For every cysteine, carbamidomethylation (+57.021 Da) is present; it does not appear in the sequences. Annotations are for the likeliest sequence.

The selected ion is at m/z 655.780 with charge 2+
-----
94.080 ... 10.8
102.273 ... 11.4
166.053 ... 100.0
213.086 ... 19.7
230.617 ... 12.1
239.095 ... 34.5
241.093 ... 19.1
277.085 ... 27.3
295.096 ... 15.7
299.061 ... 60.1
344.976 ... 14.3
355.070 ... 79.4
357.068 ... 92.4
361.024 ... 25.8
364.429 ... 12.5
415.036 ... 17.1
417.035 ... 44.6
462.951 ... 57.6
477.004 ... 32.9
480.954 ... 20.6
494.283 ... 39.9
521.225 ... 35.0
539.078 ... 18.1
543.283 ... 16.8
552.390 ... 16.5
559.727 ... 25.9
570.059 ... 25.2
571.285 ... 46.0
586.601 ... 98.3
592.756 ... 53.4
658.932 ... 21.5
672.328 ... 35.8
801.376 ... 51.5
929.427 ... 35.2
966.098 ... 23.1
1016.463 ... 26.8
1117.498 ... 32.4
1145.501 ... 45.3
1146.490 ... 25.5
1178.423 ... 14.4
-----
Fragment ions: 166.05 -> y1; 277.09 -> y2-H2O; 295.10 -> y2; 571.29 -> b5; 672.33 -> b6; 801.38 -> b7; 929.43 -> b8; 1016.46 -> b9; 1145.50 -> b10
Best candidate: RDEAVTEQSEM[Oxidation] (secure, 99%)
PTMs: oxidation on M11
Elemental formula: C50H83N15O24S
Calculated monoisotopic mass: 1309.5456 Da
Share of listed intensity explained: 28%
Cleavages seen: 6 of 10
From protein: Small ribosomal subunit protein bS6 (rpsF, Q9HUM9)
Position in protein: 92-102
Taxon: Pseudomonas aeruginosa
Observed mass: 1309.545 Da
Order not fixed by the main ion series: R1-V5

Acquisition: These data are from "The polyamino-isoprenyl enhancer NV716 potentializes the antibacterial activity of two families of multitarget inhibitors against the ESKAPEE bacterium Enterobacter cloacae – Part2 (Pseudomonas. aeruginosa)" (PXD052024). Biological source: Pseudomonas aeruginosa BWHPSA046. Lysate (1 mg/mL) incubated with CyC32yne 200 µM or DMSO overnight; click reaction with desthiobiotin-PEG3-azide; acetone precipitation; streptavidin enrichment; in-gel trypsin digestion; nanoLC-MS/MS on Q Exactive Plus (HCD). The sample: strain: PAO1; material: total cell lysate; extract: streptavidin enrichment of desthiobiotin-clicked proteins. Peptides were produced with trypsin as the protease. Acquired on Q Exactive Plus. Peaks come from MaxQuant's processed lists, in which most multiply charged fragments are given as 1+.